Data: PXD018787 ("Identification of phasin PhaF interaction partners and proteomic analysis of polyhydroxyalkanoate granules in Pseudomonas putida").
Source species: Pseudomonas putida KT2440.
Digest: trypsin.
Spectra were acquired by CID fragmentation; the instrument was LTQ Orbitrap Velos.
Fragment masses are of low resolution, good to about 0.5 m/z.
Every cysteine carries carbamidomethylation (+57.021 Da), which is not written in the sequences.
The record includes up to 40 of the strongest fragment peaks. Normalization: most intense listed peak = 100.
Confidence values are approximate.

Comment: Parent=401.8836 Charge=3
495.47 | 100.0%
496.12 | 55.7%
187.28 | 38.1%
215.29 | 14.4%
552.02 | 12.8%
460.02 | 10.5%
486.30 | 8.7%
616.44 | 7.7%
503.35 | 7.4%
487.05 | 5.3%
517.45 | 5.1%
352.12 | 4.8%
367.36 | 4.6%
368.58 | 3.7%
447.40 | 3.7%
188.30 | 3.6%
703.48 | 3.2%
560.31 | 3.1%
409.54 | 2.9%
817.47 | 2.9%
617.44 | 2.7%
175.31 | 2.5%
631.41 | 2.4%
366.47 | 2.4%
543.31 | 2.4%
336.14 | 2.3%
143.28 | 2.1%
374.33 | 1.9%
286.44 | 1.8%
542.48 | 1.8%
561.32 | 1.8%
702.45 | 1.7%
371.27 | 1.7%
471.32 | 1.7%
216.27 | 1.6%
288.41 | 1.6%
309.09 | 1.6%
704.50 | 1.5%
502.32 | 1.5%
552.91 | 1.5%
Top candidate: TLATDAALYHK
Reliability: 0.99
PTMs: none
Formula: C54H86N14O17
Monoisotopic mass: 1202.6295 Da
Explained intensity: 60%
Bonds covered: 8 of 10
Observed mass: 1202.629 Da
Stretches of unproven order: Y9-K11
Matched peaks: 187.28 (a2), 215.29 (b2), 409.54 (y7^2), 447.40 (y3), 460.02 (y8^2), 486.30 (y9-H2O^2), 495.47 (y9^2), 502.32 (b5), 552.02 (y10^2), 560.31 (y4), 631.41 (y5), 702.45 (y6), 817.47 (y7)